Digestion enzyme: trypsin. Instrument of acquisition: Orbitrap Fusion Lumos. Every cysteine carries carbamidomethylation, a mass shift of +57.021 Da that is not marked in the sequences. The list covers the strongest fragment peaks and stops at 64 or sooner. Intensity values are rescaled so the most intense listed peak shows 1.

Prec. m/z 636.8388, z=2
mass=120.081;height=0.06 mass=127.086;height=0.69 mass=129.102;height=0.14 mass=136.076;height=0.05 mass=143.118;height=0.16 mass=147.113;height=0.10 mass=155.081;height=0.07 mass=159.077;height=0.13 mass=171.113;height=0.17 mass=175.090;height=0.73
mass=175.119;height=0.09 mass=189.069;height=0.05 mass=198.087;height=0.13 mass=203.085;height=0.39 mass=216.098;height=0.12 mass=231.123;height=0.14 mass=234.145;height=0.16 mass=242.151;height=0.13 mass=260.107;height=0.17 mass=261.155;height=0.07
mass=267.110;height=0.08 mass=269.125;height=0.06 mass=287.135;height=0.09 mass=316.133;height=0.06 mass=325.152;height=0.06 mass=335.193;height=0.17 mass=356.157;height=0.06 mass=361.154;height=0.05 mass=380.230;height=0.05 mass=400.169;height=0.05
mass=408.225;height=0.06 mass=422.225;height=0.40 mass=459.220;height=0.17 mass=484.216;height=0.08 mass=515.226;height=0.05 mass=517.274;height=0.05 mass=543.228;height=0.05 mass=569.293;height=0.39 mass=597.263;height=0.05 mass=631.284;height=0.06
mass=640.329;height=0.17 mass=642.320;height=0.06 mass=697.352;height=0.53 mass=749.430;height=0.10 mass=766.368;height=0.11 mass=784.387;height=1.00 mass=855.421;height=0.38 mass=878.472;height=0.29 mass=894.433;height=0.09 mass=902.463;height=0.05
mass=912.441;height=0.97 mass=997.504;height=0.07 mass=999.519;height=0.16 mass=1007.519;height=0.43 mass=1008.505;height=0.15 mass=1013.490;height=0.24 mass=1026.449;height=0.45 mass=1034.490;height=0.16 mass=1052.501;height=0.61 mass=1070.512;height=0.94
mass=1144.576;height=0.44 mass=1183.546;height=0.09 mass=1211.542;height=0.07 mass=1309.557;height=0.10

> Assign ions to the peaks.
{"1144.576": "y9", "1007.519": "y8", "878.472": "y7", "749.430": "y6", "175.119": "y1", "120.081": "Imm-F"}

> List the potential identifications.
KHEEFISNIR, confident, 99%

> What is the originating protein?
C2HC/C3H-type domain-containing protein (g.35379, A0A1B6F175, Cuerna arida), residues 293 to 302.

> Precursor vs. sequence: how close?
Referenced to the computed m/z of 636.8384, the error is +0.6 ppm.

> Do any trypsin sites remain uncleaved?
1: after K1.